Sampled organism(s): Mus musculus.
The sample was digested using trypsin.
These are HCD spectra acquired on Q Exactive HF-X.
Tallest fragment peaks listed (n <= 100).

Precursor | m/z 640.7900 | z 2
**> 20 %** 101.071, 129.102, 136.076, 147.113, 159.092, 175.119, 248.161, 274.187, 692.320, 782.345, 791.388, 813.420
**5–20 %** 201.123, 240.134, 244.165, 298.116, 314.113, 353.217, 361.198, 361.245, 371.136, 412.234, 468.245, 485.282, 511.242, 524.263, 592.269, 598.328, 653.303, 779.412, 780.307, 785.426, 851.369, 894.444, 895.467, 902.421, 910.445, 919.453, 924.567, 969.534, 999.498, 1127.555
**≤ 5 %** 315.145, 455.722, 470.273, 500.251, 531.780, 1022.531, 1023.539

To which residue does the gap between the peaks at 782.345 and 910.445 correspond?
Peak-to-peak difference 128.100; matches lysine (K), residue mass 128.095.

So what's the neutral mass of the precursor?
1279.565 Da, i.e. (m/z − 1.00728) × 2.

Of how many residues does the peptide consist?
It contains 9 residues.

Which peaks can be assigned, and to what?
175.119 y1, 361.198 y2, 524.263 y3, 653.303 y4, 782.345 y5, 910.445 y6, 455.722 y6^2, 371.136 b3, 511.242 y7-NH3^2, 101.071 immonium Q, 136.076 immonium Y, 159.092 immonium W

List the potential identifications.
[Gln->pyro-Glu]-QMQKEEYWR - very high